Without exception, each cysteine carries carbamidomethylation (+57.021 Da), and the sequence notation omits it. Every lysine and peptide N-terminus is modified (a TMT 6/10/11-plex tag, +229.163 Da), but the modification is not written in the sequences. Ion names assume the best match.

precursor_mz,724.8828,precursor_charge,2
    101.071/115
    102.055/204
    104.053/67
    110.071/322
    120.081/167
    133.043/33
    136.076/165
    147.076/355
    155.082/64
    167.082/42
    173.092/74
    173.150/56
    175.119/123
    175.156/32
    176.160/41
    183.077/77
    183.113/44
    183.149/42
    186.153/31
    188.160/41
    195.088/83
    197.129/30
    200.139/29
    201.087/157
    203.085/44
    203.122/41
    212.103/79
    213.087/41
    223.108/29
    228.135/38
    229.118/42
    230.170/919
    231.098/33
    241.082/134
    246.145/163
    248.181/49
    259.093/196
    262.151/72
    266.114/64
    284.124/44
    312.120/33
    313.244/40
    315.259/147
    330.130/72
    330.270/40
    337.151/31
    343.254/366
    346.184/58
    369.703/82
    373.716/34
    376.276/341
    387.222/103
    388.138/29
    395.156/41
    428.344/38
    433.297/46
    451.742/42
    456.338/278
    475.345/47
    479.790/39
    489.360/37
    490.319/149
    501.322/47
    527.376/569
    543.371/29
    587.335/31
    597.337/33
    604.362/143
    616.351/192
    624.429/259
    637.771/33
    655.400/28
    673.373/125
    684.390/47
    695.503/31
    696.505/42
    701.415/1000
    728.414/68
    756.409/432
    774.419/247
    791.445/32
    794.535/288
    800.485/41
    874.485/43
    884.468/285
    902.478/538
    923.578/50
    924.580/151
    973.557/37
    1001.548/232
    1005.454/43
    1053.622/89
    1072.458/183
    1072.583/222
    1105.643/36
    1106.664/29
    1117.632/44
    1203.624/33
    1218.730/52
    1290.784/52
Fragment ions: 147.076 = y(1); 246.145 = y(2); 343.254 = b(1); 501.322 = b(3); 616.351 = b(4); 673.373 = b(5); 774.419 = b(6); 902.478 = b(7); 1001.548 = b(8); 1072.583 = b(9); 1203.624 = b(10); 228.135 = y(2)-H2O; 229.118 = y(2)-NH3; 756.409 = b(6)-H2O; 884.468 = b(7)-H2O; 315.259 = a(1); 874.485 = a(7); 973.557 = a(8); 101.071 = imm(Q); 104.053 = imm(M); 230.170 = tag ion
Best hit: IGTDGTQVAMVQ
Reliability: secure
Error: -2.3 ppm | Intensity explained: 38% | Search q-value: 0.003 | From protein: Collagen alpha-1(XIV) chain (COL14A1, Q05707) | Cleavage: one end was not made by the enzyme | Residues whose order the peaks leave open: G2-T3

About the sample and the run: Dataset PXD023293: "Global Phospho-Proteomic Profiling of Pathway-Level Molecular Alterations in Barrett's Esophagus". Sample origin: Homo sapiens. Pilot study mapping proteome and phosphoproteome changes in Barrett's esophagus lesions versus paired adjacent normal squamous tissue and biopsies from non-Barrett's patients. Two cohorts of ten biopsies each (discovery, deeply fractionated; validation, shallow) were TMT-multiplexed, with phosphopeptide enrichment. Sample details: material: esophageal biopsy; multiplexed: Barrett's esophagus, paired adjacent normal and non-Barrett's control biopsies. Digested with trypsin. Acquisition instrument: Q Exactive HF-X. Processing: isotope clusters collapsed and converted to charge 1; other peaks left as measured.